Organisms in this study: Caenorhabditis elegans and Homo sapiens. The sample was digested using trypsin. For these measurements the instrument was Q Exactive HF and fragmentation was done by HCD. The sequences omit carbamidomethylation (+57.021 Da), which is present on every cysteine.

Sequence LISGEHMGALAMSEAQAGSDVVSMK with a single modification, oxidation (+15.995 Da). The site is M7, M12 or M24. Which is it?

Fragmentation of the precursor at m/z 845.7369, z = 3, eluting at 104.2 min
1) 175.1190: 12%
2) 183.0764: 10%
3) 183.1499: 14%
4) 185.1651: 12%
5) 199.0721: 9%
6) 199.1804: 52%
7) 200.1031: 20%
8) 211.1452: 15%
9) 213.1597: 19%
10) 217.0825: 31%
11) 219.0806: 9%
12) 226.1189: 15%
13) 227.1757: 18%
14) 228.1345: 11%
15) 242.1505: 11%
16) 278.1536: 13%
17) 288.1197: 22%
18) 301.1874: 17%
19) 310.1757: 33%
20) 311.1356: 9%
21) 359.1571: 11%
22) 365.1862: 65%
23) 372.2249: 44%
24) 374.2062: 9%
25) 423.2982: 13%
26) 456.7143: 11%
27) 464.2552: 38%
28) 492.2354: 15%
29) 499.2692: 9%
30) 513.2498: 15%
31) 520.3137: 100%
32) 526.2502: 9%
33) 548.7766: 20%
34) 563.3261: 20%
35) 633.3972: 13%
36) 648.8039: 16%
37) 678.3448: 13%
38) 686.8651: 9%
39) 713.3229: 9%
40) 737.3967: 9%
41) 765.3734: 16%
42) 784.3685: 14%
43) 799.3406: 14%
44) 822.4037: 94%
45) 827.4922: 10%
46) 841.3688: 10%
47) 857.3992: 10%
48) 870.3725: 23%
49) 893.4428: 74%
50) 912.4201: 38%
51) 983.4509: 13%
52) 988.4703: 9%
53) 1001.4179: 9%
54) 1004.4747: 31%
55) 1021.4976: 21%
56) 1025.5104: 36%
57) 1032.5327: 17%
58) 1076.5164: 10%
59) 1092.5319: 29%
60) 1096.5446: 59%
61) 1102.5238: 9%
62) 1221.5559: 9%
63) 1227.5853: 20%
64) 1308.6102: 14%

The site is M7: LISGEHM[+15.9949]GALAMSEAQAGSDVVSMK. Ion evidence (b9 at 912.4201, b10 at 1025.5104 and b11 at 1096.5446) fits M7, not M12. Fits M7, not M24: y3 at 365.1862, y8 at 822.4037 and y9 at 893.4428.

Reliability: very strong, 99%
Fragment matches:
| m/z | ion |
|---|---|
| 278.15 | y2 |
| 365.19 | y3 |
| 464.26 | y4 |
| 563.33 | y5 |
| 678.34 | y6 |
| 765.37 | y7 |
| 822.40 | y8 |
| 893.44 | y9 |
| 1021.50 | y10 |
| 1092.53 | y11 |
| 1221.56 | y12 |
| 1308.61 | y13 |
| 227.18 | b2 |
| 784.37 | b7 |
| 912.42 | b9 |
| 456.71 | b9++ |
| 1025.51 | b10 |
| 513.25 | b10++ |
| 1096.54 | b11 |
| 548.78 | b11++ |
| 1227.59 | b12 |
| 857.40 | b17++ |
| 1004.47 | y10-NH3 |
| 648.80 | b13-H2O++ |
| 713.32 | b14-H2O++ |
| 199.18 | a2 |
| 199.07 | int SE-H2O |
| 200.10 | int AQ |
| 217.08 | int SE |
| 219.08 | int MS |
| 242.15 | int GAL |
| 288.12 | int SEA |
| 359.16 | int GSDV |